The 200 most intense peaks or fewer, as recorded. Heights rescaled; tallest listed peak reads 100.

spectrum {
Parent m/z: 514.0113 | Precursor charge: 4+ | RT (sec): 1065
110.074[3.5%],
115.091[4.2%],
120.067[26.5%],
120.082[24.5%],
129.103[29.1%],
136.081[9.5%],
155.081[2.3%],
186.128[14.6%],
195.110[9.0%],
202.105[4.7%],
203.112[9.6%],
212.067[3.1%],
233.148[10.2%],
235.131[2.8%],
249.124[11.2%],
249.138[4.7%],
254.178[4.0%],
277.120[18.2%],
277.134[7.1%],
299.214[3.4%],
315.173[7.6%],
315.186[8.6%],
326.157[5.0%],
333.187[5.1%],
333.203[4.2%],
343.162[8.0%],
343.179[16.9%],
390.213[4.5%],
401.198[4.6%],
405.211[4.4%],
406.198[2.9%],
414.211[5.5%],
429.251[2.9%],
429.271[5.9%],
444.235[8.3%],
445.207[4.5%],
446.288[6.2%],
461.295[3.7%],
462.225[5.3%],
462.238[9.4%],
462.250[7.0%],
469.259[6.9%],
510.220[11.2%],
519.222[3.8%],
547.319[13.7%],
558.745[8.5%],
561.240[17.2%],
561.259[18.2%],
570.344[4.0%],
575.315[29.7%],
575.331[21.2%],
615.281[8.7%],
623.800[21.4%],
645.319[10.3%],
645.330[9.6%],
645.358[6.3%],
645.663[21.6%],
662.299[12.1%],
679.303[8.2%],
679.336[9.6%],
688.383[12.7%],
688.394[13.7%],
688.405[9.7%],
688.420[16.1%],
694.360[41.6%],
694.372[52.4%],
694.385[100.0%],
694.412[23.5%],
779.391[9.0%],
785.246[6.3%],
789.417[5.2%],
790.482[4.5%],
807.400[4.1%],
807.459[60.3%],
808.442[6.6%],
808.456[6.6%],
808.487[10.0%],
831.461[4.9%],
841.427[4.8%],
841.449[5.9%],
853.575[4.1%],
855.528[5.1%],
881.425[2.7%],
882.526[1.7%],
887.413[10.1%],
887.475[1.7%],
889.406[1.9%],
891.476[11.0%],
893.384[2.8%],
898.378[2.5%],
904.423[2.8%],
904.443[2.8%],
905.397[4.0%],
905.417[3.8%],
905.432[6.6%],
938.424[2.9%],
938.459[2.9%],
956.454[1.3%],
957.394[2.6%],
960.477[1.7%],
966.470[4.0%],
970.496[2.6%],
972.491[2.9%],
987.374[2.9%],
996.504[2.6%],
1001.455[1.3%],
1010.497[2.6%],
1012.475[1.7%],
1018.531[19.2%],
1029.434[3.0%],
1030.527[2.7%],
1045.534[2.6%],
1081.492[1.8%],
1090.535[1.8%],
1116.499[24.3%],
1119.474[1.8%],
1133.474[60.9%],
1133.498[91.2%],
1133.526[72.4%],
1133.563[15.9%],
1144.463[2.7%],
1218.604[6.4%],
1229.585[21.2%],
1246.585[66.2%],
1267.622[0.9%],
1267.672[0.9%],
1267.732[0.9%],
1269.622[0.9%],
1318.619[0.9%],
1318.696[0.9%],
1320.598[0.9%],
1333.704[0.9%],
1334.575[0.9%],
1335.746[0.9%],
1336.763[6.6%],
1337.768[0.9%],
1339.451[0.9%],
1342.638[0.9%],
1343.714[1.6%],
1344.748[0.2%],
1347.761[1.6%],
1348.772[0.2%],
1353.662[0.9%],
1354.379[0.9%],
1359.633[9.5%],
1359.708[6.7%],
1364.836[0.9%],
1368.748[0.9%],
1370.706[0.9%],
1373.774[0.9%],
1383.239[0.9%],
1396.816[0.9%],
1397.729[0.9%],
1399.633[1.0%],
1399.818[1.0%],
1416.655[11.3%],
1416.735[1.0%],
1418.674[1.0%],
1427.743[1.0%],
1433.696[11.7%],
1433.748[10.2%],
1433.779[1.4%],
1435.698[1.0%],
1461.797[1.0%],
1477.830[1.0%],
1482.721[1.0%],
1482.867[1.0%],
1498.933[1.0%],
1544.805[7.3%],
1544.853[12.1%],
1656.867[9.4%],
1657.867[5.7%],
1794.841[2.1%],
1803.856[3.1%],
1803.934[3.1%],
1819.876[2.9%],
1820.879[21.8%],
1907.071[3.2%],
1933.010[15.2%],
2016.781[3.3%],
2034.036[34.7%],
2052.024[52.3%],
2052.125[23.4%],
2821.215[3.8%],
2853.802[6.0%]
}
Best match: GERAM(+15.99)TKDNNLLGKFELT 99%
Mods: oxidation on M5; Elemental formula: C87H145N25O30S; Cleavages seen: 11 of 17; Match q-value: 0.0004; Neutral mass: 2052.016 Da; Residues the ladder does not order: G1-R3, K7-D8, G13-K14, F15-E16
Identified fragments: 120.067 y1; 233.148 y2; 694.372 y6; 807.459 y7; 343.179 b3; 414.211 b4; 561.240 b5; 662.299 b6; 905.432 b8; 1133.498 b10; 1246.585 b11; 623.800 b11 2+; 1544.805 b14; 1820.879 b16; 645.330 b17 3+; 887.413 b8-H2O; 1001.455 b9-H2O; 558.745 b10-NH3 2+; 615.281 b11-NH3 2+; 1342.638 b12-NH3; 1803.856 b16-NH3; 315.173 a3; 405.211 internal-KFE; 462.238 internal-GKFE; 120.082 immonium F; 645.663 b17 3+ isotope; 808.456 y7 isotope

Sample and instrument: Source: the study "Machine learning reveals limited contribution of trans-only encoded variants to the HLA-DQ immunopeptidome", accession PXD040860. Source species: Homo sapiens. The sample: run type: fraction series; strain: IHW09090; material: HLA-homozygous B lymphoblastoid cells; medium: RPMI with 15% fetal bovine serum and sodium pyruvate; extract: HLA-DQ-bound peptides (SPVL3 antibody affinity eluate); fraction: RP-HPLC fraction 23. Protease digestion: not performed. MS/MS acquired on TripleTOF 5600.